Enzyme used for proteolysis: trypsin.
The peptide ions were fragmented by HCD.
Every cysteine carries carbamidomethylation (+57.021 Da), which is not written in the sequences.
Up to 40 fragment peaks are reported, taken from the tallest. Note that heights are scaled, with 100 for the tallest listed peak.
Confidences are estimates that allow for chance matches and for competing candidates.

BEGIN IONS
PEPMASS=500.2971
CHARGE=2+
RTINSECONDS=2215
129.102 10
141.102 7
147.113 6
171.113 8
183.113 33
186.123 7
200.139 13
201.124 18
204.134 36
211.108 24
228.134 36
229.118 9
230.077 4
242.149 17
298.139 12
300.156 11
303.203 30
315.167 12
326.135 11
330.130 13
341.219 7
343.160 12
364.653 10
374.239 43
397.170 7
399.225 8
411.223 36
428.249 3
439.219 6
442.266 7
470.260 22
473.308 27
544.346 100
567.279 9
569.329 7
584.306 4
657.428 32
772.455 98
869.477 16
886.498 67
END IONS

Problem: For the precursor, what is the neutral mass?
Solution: First m/z − 1.00728, then × 2: 998.580 Da.

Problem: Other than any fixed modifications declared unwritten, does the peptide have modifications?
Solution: Yes, it bears deamidation on N3.

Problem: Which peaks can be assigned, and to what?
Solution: {"147.113": "y(1)+ +K", "204.134": "y(2)+ +G", "303.203": "y(3)+ +V", "374.239": "y(4)+ +A", "473.308": "y(5)+ +V", "544.346": "y(6)+ +A", "657.428": "y(7)+ +I", "772.455": "y(8)+ +N[+0.9840]", "886.498": "y(9)+ +N", "228.134": "b(2)+ +IN", "343.160": "b(3)+ +N[+0.9840]", "129.102": "y(1)-H2O+", "186.123": "y(2)-H2O+", "869.477": "y(9)-NH3+", "211.108": "b(2)-NH3+", "326.135": "b(3)-NH3+", "439.219": "b(4)-NH3+", "200.139": "a(2)+", "315.167": "a(3)+", "171.113": "AV internal", "201.124": "N[+0.9840]I-CO internal", "229.118": "N[+0.9840]I internal", "230.077": "NN[+0.9840] internal", "242.149": "AVA internal", "300.156": "N[+0.9840]IA internal", "341.219": "AVAV internal", "399.225": "N[+0.9840]IAV internal"}

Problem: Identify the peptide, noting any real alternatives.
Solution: INN[+0.9840]IAVAVGK
ID confidence: 99%

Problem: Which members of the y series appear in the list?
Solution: y1, y2, y3, y4, y5, y6, y7, y8 and y9.

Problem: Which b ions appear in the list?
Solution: b2 and b3.